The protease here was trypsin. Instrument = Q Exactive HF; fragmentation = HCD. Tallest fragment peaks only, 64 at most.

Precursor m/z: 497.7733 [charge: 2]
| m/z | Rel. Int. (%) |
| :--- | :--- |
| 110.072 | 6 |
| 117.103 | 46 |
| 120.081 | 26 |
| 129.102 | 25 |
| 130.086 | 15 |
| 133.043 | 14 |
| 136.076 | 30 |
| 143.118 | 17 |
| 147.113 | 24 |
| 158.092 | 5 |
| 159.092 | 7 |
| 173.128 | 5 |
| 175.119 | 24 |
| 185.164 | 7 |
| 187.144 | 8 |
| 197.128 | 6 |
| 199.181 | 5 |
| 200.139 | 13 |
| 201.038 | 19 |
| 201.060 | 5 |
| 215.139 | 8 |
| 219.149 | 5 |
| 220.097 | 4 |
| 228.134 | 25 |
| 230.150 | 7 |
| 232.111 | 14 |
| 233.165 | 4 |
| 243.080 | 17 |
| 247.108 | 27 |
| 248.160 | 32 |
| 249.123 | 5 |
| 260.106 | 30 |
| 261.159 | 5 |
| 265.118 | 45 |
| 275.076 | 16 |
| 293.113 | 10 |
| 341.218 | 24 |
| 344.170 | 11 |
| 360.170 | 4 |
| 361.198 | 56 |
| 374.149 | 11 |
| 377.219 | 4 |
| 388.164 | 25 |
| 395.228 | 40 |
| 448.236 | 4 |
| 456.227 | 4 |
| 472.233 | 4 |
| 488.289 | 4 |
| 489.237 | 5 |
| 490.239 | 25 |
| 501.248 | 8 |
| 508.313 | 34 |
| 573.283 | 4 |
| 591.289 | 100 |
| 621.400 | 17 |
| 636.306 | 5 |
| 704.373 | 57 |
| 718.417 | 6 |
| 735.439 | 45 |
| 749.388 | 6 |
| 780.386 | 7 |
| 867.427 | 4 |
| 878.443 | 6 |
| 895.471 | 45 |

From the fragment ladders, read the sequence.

Given a precursor m/z of 497.7733 and a charge of 2+, the neutral mass equals 993.532 Da.

y series read C-terminus first; origin at water plus a proton (19.018):
y1 147.113: +128.095 = K
y2 248.160: +101.047 = T
y3 395.228: +147.068 = F
y4 508.313: +113.085 = L/I
y5 621.400: +113.087 = L/I
y6 735.439: +114.039 = N
y7 895.471: +160.032 = C(+57.02)
Delta (MH+ - last y): 99.07 = V

b series, read from the N-terminus, beginning at a proton (1.007):
b2 260.106: +259.099 = possibly C(+57.02) + V, or M + Q
b3 374.149: +114.043 = N

Match: VC[Carbamidomethyl]NILFTK, calculated mass 993.532 Da. The steps do not tell L from I, so the letters chosen there are not shown by the ladders.

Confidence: very strong, 99%
Marked peaks: y(6) 735.439, y(7) 895.471, y(3) 395.228, y(4) 508.313, y(2) 248.160, b(2) 260.106, imm F 120.081, y(1)-H2O 129.102, internal C[Carbamidomethyl]NI 388.164, internal NIL 341.218, y(1) 147.113, y(5) 621.400, y(1)-NH3 130.086, imm C(cam) 133.043, a(2) 232.111, b(3) 374.149, internal C[Carbamidomethyl]NIL 501.248, y(2)-H2O 230.150, y(7)-NH3 878.443, y(6)-NH3 718.417, y(7)^2+ 448.236, y(3)-H2O 377.219, internal NILF 488.289